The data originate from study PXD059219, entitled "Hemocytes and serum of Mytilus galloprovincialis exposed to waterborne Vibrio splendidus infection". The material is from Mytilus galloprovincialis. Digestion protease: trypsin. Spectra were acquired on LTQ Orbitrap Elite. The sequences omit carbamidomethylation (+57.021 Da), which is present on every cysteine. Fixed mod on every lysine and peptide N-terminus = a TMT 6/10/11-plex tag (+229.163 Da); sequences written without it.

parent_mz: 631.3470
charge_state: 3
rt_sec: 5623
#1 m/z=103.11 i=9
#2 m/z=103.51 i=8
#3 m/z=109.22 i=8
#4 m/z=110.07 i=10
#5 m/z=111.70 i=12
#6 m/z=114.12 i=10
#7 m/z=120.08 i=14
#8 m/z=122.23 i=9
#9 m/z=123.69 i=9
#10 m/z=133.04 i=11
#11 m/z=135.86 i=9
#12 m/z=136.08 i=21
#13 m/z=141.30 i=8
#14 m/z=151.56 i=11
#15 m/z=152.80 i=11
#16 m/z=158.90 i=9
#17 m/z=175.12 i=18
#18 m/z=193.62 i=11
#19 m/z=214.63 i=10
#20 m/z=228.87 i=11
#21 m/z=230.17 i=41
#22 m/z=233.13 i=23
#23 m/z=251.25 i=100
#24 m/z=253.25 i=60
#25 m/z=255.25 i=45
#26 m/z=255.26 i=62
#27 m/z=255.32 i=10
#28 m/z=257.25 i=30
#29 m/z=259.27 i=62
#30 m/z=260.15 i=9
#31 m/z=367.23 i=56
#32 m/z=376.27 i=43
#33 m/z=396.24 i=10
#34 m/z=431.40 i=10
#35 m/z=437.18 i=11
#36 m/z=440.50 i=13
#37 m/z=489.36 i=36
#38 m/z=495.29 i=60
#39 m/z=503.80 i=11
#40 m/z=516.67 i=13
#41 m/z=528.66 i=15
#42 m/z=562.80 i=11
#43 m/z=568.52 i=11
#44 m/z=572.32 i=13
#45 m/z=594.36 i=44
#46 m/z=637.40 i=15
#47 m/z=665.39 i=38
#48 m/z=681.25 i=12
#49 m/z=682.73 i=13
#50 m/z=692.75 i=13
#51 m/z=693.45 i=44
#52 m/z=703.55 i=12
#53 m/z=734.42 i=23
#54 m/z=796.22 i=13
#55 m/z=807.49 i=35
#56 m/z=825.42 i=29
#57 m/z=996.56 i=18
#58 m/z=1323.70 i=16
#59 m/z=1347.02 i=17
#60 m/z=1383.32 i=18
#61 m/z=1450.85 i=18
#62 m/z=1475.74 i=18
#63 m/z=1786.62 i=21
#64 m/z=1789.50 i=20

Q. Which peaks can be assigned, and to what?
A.
  376.27 y1
  489.36 y2
  693.45 y4
  807.49 y5
  367.23 b1
  495.29 b2
  594.36 b3
  665.39 b4
  825.42 b5
  637.40 a4
  110.07 immonium H
  120.08 immonium F
  133.04 immonium C(cam)
  136.08 immonium Y
  230.17 whole tag

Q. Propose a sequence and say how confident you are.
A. HQVACPYNGFLK
Confidence: very high, 99%
Alternative assignments: none in contention

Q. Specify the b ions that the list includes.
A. b1, b2, b3, b4 and b5.